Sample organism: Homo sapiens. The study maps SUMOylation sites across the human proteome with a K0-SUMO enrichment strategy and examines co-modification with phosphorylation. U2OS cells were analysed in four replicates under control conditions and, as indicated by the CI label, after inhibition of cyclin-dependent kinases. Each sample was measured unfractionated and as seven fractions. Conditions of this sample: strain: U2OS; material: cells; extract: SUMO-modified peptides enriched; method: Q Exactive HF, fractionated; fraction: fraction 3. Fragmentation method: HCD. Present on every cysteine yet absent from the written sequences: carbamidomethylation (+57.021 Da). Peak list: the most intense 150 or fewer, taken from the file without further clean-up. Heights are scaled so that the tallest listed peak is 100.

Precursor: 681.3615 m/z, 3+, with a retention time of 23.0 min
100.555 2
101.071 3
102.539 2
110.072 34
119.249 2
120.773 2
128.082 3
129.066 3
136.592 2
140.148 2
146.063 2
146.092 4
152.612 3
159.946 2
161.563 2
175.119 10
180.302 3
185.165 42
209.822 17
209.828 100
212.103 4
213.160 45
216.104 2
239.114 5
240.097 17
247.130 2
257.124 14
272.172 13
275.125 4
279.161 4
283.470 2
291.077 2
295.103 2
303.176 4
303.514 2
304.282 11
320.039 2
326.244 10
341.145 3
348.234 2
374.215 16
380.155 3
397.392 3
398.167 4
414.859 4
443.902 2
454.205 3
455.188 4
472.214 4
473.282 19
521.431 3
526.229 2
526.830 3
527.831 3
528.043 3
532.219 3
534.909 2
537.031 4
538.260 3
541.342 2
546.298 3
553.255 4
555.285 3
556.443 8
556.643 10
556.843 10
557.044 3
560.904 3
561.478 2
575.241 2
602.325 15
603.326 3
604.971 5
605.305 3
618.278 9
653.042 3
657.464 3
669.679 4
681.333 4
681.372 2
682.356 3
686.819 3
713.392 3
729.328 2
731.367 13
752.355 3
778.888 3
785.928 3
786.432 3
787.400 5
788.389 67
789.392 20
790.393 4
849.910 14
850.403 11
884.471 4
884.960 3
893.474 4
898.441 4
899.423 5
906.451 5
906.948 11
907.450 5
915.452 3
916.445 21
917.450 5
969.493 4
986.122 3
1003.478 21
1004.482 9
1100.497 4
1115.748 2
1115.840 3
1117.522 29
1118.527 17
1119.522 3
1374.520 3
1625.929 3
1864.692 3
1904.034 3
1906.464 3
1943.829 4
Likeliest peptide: EDVKVILKNSQGEEVAQR, 90%
Molecular formula: C86H148N26O31 | Calculated monoisotopic mass: 2041.0804 Da | Bonds covered: 11 of 17 | Protein: Lamin-B1 (LMNB1, P20700) | Residues: 525-542 | Species: Homo sapiens | Observed mass: 2041.063 Da | Order not fixed by the main ion series: E1-K4, V5-K8
What each peak is: Imm-Q = 101.071, y1 = 175.119, y2 = 303.176, internal-VIL = 326.244, y3 = 374.215, y4 = 473.282, y5 = 602.325, y5 M+1 = 603.326, y6 = 731.367, y14^2 = 785.928, y14^2 M+1 = 786.432, y7 = 788.389, y7 M+1 = 789.392, y7 M+2 = 790.393, y8-H2O = 898.441, y8-NH3 = 899.423, y8 = 916.445, y8 M+1 = 917.450, y9 = 1003.478, y9 M+1 = 1004.482, y10-NH3 = 1100.497, y10 = 1117.522, y10 M+1 = 1118.527, y10 M+2 = 1119.522